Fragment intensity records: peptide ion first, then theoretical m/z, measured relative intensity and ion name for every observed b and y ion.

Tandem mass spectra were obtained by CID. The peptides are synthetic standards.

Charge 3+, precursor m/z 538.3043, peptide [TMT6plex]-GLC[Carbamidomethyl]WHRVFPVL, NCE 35
[328.22,70] y3+
[442.23,20] b5++
[475.29,20] y4+
[520.28,30] b6++
[560.31,20] b3+
[569.81,50] b7++
[643.34,450] b8++
[691.87,30] b9++
[730.46,20] y6+
[741.41,999] b10++

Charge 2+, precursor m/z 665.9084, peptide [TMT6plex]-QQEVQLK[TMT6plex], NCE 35
[358.23,649] b1+
[376.28,919] y1+
[486.29,390] b2+
[487.30,150] y6++
[489.36,579] y2+
[615.33,969] b3+
[617.42,729] y3+
[714.40,559] b4+
[716.49,999] y4+
[842.46,789] b5+
[845.53,420] y5+
[955.54,639] b6+
[973.59,839] y6+

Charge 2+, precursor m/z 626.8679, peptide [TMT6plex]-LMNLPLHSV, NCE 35
[342.18,150] y3+
[343.25,50] b1+
[455.26,10] y4+
[474.29,20] b2+
[524.81,719] b7++
[552.31,180] y5+
[568.33,999] b8++
[588.34,70] b3+
[665.40,20] y6+
[701.42,390] b4+
[798.47,30] b5+
[910.48,20] y8+
[911.56,749] b6+
[1048.62,10] b7+

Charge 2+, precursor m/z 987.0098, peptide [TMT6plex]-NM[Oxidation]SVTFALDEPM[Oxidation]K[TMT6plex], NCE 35
[344.21,40] b1+
[376.28,160] y1+
[489.26,20] y6++
[491.25,30] b2+
[523.31,20] y2+
[578.28,60] b3+
[620.36,480] y3+
[677.35,150] b4+
[698.37,10] y10++
[749.41,729] y4+
[778.40,90] b5+
[815.41,30] y12++
[864.43,170] y5+
[925.47,160] b6+
[977.52,100] y6+
[996.50,150] b7+
[1048.55,140] y7+
[1109.59,160] b8+
[1195.62,130] y8+
[1224.61,999] b9+
[1296.67,200] y9+
[1353.66,450] b10+
[1395.74,40] y10+
[1482.77,30] y11+
[1597.74,40] b12+
[1629.81,20] y12+

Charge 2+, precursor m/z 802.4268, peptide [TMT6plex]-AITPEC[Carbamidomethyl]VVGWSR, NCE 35
[262.15,10] y2+
[301.21,410] b1+
[414.29,430] b2+
[448.23,20] y3+
[505.25,90] y4+
[515.34,450] b3+
[545.26,20] y9++
[595.78,10] y10++
[604.32,70] y5+
[703.39,50] y6+
[741.43,190] b5+
[863.42,300] y7+
[901.47,140] b6+
[992.46,40] y8+
[1000.53,180] b7+
[1089.51,999] y9+
[1099.60,210] b8+
[1156.62,160] b9+
[1190.56,569] y10+
[1303.65,360] y11+
[1342.70,40] b10+
[1429.73,60] b11+

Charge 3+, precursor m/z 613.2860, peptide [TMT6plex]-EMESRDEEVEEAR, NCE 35
[246.16,300] y2+
[359.21,80] b1+
[375.20,60] y3+
[431.72,30] b5++
[488.71,30] y8++
[489.23,120] b6++
[490.25,90] b2+
[504.24,40] y4+
[553.75,90] b7++
[566.77,10] y9++
[603.31,100] y5+
[618.27,40] b8++
[619.30,170] b3+
[667.81,60] b9++
[706.33,20] b4+
[732.35,320] y6+
[740.32,50] y12++
[796.85,999] b11++
[832.37,130] b12++
[861.39,60] y7+
[862.43,20] b5+
[976.42,50] y8+
[977.46,20] b6+

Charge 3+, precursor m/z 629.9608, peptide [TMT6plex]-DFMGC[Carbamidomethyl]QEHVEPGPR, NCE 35
[272.17,20] y2+
[329.19,20] y3+
[345.20,30] b1+
[396.21,150] y7++
[426.25,909] y4+
[460.73,20] y8++
[492.27,60] b2+
[524.76,20] y9++
[555.29,280] y5+
[604.78,130] y10++
[617.76,579] b8++
[623.31,110] b3+
[654.36,300] y6+
[667.30,270] b9++
[680.33,80] b4+
[698.81,20] y12++
[731.82,999] b10++
[772.34,50] y13++
[780.34,20] b11++
[791.42,170] y7+
[808.86,60] b12++
[840.36,70] b5+
[857.38,120] b13++
[920.46,60] y8+
[968.42,70] b6+
[1048.52,10] y9+
[1097.46,150] b7+

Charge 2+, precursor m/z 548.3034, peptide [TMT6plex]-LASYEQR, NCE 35
[175.12,50] y1+
[303.18,629] y2+
[343.25,110] b1+
[414.29,80] b2+
[432.22,10] y3+
[501.32,100] b3+
[595.28,20] y4+
[664.39,200] b4+
[682.32,80] y5+
[753.35,240] y6+
[793.43,999] b5+
[921.49,150] b6+

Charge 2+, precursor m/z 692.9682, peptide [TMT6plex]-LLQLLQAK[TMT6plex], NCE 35
[343.25,559] b1+
[344.73,40] y4++
[376.28,420] y1+
[447.31,679] y2+
[456.34,500] b2+
[575.37,659] y3+
[584.40,999] b3+
[688.46,280] y4+
[697.48,280] b4+
[801.54,599] y5+
[810.57,599] b5+
[929.60,529] y6+
[938.62,450] b6+
[1009.66,290] b7+
[1042.68,609] y7+

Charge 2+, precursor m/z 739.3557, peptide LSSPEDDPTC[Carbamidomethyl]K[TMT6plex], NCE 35
[376.28,110] y1+
[425.22,20] y5++
[482.73,10] y6++
[514.25,30] b5+
[536.31,80] y2+
[595.78,999] y8++
[629.28,110] b6+
[637.35,40] y3+
[639.30,919] y9++
[682.81,70] y10++
[734.41,330] y4+
[849.43,210] y5+
[942.41,20] b9+
[964.46,110] y6+
[1093.50,20] y7+
[1102.44,30] b10+
[1190.56,50] y8+